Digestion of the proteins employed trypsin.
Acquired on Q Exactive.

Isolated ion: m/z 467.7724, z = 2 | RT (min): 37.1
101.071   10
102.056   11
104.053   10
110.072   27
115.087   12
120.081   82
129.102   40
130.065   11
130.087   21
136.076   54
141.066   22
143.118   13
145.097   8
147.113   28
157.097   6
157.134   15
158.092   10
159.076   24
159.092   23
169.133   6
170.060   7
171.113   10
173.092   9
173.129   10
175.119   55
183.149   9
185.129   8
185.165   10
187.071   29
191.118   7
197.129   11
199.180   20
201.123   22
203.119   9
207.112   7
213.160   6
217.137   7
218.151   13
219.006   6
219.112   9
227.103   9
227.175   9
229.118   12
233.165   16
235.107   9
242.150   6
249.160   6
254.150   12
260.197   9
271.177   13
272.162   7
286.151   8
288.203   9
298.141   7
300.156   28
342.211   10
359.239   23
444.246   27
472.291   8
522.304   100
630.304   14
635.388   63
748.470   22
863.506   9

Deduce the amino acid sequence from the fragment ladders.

The neutral mass is 933.530 Da for the 2+ precursor at m/z 467.7724.

Reading the y ions from the C-terminus, with water plus a proton (19.018) as the start:
y1 175.119: +156.101 = R
y2 288.203: +113.084 = L/I
y3 359.239: +71.036 = A
y4 522.304: +163.065 = Y
y5 635.388: +113.084 = L/I
y6 748.470: +113.082 = L/I
y7 863.506: +115.036 = D
Step from the last y ion to MH+: 71.03 = A

b ladder, read from the N-terminal end, beginning with a proton (1.007):
b(n) 187.071: +186.064 = maybe W, or A + D, or E + G; order not shown
b(n) 300.156: +113.085 = L/I

ADLLYAIR, calculated mass 933.528 Da, is the peptide that was matched. Note that the steps do not separate L from I.

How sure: firm
Peaks accounted for: {"Y immonium": 136.076, "int(AI-CO)": 157.134, "y1-NH3": 158.092, "a2": 159.076, "y1": 175.119, "int(AI)": 185.129, "b2": 187.071, "int(LL-CO)": 199.180, "int(DL-CO)": 201.123, "int(YA-CO)": 207.112, "int(LL)": 227.175, "int(DL)": 229.118, "int(YA)": 235.107, "y2-NH3": 271.177, "a3": 272.162, "y2": 288.203, "b3": 300.156, "y3-NH3": 342.211, "y3": 359.239, "y4": 522.304, "y5": 635.388, "y6": 748.470, "y7": 863.506}